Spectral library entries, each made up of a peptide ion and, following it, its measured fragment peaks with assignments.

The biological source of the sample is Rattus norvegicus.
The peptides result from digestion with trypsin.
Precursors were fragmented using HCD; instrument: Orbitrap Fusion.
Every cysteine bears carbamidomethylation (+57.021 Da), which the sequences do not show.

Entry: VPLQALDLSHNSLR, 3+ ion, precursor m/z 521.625
110.071;25 immonium H
129.102;12
169.134;13 a2
175.119;13 y1
183.149;46
197.128;15 b2
199.107;15
200.140;17
211.144;20
246.124;20
274.118;65
313.672;12 y5^2
328.693;14
339.202;11 int(PLQ)
488.604;70 y13^3
503.293;21
527.787;15 y9^2
555.288;19
557.299;15
563.305;26 y10^2
612.310;31
614.324;23
616.383;19
618.326;17 y11-H2O^2
618.820;49 y11-NH3^2
626.332;18 y5
627.331;40 y11^2
656.372;100
668.347;17
683.872;27 y12^2
713.362;20 y6
732.400;13 y13^2
732.886;22
769.453;16
816.486;14
826.453;14 y7
941.469;17 y8
942.488;11
1054.569;12 y9
1125.595;16 y10
Estimated probability: 99%

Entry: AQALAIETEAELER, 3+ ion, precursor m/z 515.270
120.081;63
136.076;39
143.118;76
147.113;34
157.134;38
171.113;33
173.128;83
175.119;55 y1
185.094;24
185.129;27
199.180;30
200.104;48 b2
201.124;40
216.098;23
228.447;22
240.135;23
243.134;29
256.167;33 int(ALA)
258.146;31
271.140;23 b3
299.171;23
343.208;53
417.244;41 y3
438.227;23
455.262;40 b5
458.243;30
490.241;21
546.289;56 y4
555.284;21
571.321;71
596.313;51
612.312;36
617.323;100 y5
646.342;50
745.412;45
746.371;29 y6
830.458;70
847.415;55 y7
858.466;51
958.445;32 y8-H2O
Estimated probability: 99%

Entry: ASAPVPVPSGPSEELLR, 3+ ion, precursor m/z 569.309
110.071;11
136.076;7
141.066;8 b2-H2O
157.097;11 int(PS-CO)
157.134;11
159.077;7 b2
167.081;8 int(PS-H2O)
169.133;44 int(PV-CO)
175.119;12 y1
185.092;13 int(PS)
197.128;36 int(PV)
212.103;18 b3-H2O
224.102;10 int(PSG-H2O)
227.103;7
242.113;9 int(PSG)
262.147;8
268.167;19 int(APV)
294.181;8 int(PVP)
327.168;8 b4
337.187;8
393.248;10 int(PVPV)
408.225;14 b5-H2O
422.232;19 y7^2
426.234;19 b5
450.743;8 y8^2
523.289;9 b6
530.328;15 y4
533.779;14 y10-H2O^2
542.785;100 y10^2
622.355;12 b7
659.372;13 y5
662.318;7
746.406;21 y6
843.454;24 y7
900.475;31 y8
987.509;41 y9
997.498;8
1066.547;8 y10-H2O
1084.564;63 y10
1280.690;8 y12
Estimated probability: 99%

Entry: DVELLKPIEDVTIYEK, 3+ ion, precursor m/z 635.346
110.072;3
127.087;4
129.102;49 y1-H2O
130.087;3 y1-NH3
134.072;2
136.076;3 immonium Y
142.086;4
147.113;5 y1
169.097;3
183.149;4
187.108;100 a2
215.103;28 b2
215.139;6 int(TI)
242.186;11 int(LK)
243.134;12 int(EL)
258.145;3 y2-H2O
276.155;4 y2
344.145;14 b3
356.218;3 int(ELL)
439.218;12 y3
455.214;3 int(PIED)
457.228;6 b4
552.303;6 y4
570.315;3 b5
583.304;2
603.816;9 y10^2
653.350;16 y5
667.864;14 y11^2
724.407;3 y12^2
752.418;6 y6
780.948;5 y13^2
836.463;6 y14-H2O^2
845.469;20 y14^2
867.445;8 y7
996.486;8 y8
1109.567;2 y9
1152.610;4 b10
1188.620;2 y10-H2O
1206.625;47 y10
1334.715;3 y11
Estimated probability: 99%

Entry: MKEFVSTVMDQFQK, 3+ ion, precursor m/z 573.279
110.071;11
120.081;55 immonium F
129.102;36 y1-H2O
130.086;10 y1-NH3
136.076;24
147.113;32 y1
175.120;13
191.117;24
199.181;23
201.124;16 int(TV)
228.445;14
275.171;14 y2
311.135;15
324.189;11
422.241;21 y3
429.729;12
542.232;12
550.302;17 y4
564.782;24
635.319;12 b5
665.324;51 y5
700.411;12
796.362;100 y6
823.395;35 b7
885.554;16
895.438;17 y7
Estimated probability: 99%